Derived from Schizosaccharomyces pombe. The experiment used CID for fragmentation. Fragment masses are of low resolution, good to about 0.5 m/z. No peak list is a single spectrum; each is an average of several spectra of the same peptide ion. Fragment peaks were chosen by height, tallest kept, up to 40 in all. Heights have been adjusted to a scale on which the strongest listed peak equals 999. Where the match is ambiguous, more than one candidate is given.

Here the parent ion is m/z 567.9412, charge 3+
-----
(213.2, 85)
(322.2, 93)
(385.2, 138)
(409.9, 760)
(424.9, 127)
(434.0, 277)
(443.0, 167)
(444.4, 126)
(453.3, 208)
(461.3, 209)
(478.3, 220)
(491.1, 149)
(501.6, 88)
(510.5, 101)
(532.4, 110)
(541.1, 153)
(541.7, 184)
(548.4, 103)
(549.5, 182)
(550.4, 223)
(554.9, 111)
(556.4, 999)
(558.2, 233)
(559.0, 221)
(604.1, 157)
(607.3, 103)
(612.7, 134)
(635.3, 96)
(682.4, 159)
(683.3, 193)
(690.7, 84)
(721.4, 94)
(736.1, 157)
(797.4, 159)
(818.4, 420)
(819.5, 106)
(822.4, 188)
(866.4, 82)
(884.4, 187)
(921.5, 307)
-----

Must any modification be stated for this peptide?
Nope.

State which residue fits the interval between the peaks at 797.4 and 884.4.
The match is serine (S): gap 87.0, residue mass 87.0.

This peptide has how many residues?
15 residues in total.

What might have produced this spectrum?
NVHNFANSPNEGVFR
Match probability: 99%
Next best: n/a

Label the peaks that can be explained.
322.2 -> y2 +FR; 478.3 -> y4 +GV; 607.3 -> y5 +E; 721.4 -> y6 +N; 818.4 -> y7 +P; 409.9 -> y7(2+); 453.3 -> y8(2+) +S; 510.5 -> y9(2+) +N; 683.3 -> b6; 797.4 -> b7 +N; 884.4 -> b8 +S; 443.0 -> b8(2+); 548.4 -> b10(2+) +PN; 612.7 -> b11(2+) +E; 690.7 -> b13(2+) +GV; 461.3 -> y4-17; 444.4 -> y8-18(2+); 866.4 -> b8-18; 819.5 -> y7 13C

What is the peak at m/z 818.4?
m/z 818.4: y7, the last 7 residues (PNEGVFR), charge 1+.

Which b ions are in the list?
b6, b7, b8, b10, b11 and b13.